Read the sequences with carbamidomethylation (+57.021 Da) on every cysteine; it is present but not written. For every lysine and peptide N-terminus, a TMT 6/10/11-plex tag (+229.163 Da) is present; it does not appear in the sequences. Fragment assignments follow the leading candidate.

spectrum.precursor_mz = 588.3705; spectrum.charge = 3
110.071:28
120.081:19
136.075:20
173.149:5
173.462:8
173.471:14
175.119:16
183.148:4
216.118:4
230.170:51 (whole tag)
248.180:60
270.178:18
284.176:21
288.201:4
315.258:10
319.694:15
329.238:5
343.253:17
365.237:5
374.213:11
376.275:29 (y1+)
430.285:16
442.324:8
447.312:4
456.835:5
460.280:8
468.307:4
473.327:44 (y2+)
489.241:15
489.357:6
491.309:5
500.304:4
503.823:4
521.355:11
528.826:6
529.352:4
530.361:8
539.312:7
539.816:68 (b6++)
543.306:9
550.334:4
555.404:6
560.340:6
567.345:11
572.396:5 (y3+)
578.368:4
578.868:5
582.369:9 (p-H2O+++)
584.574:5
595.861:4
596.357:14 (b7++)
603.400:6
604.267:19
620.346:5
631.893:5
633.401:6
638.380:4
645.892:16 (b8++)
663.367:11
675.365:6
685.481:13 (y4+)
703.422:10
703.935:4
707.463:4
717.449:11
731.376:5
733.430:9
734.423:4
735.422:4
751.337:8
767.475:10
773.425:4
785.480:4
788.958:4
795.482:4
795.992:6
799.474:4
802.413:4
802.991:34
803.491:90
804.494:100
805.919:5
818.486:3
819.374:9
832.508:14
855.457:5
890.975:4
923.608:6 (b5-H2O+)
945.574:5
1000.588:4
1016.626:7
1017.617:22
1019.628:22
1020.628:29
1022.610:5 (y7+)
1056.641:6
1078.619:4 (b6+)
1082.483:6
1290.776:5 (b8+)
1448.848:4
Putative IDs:
- KGPSLDIVPK with a sodium ion in place of a proton (+21.982 Da) (unlocalised) [highly likely, 90%]
Precursor neutral mass: 1762.090 Da

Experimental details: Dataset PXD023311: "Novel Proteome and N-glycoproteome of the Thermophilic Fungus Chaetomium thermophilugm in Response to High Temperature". Source species: Thermochaetoides thermophila. The study asks how the thermophilic fungus Chaetomium thermophilum adapts to high temperature. Mycelia grown for 3 days at the minimum, optimum and maximum growth temperatures (30, 50 and 55 °C) were compared by TMT-labelled quantitative proteomics and HILIC-enriched N-glycoproteomics. Recorded for this sample: strain: CGMCC 3.17990; material: mycelium; medium: CCM medium; time: 3 days growth; temperature: 30, 50 and 55 °C mixed in one TMT set; fraction: 18. Protease: trypsin. Instrument and fragmentation method: Q Exactive Plus, HCD.